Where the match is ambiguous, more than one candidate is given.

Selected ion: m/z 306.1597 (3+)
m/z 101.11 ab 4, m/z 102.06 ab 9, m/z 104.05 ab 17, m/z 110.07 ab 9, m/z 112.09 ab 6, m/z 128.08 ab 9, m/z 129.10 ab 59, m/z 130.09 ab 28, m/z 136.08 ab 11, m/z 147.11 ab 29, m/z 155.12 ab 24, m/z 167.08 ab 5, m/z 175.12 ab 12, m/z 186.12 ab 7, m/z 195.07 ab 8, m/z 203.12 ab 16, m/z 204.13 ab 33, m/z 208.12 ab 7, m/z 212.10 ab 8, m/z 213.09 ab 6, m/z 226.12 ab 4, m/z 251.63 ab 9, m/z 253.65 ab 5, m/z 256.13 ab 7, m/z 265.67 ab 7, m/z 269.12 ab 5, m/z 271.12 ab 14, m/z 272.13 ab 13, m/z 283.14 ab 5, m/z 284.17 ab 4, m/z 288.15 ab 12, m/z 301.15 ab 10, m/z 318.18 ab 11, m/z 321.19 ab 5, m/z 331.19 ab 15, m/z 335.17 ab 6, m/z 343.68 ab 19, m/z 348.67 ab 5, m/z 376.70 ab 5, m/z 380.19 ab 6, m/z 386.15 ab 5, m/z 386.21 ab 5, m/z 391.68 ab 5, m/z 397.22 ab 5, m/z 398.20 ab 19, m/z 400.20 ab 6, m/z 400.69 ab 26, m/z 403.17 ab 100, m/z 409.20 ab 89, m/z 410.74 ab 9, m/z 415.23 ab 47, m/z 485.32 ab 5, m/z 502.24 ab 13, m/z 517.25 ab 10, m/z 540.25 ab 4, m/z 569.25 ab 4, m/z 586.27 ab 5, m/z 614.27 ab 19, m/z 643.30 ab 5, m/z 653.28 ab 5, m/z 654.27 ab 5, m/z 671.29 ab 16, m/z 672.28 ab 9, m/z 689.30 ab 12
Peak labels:
m/z 147.11: y1
m/z 204.13: y2
m/z 318.18: y3
m/z 415.23: y4
m/z 208.12: y4^2
m/z 343.68: y6^2
m/z 409.20: y7^2
m/z 502.24: b4
m/z 251.63: b4^2
m/z 129.10: y1-H2O
m/z 130.09: y1-NH3
m/z 186.12: y2-H2O
m/z 301.15: y3-NH3
m/z 397.22: y4-H2O
m/z 398.20: y4-NH3
m/z 335.17: y6-NH3^2
m/z 400.20: y7-H2O^2
m/z 400.69: y7-NH3^2
m/z 203.12: a2
m/z 212.10: int(PN)
m/z 213.09: int(DP)
m/z 269.12: int(PNG)
m/z 272.13: int(RD)
m/z 288.15: int(MR)
m/z 403.17: int(MRD)
m/z 101.11: Imm-K
m/z 104.05: Imm-M
m/z 112.09: Imm-R-NH3
Best match: VMRDPNGK [99%]
Explained intensity: 68% | Backbone bonds with an ion: 6 of 7 | Source protein: Polyadenylate-binding protein 4 (PABPC4, Q13310) | Position in protein: 222-229 | Species: Homo sapiens | Order taken from the database: R3-D4

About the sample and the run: The sample was prepared from Homo sapiens. Experimental condition: material: cell line; strain: 59M. Cleaved with trypsin. Fragmentation technique: HCD.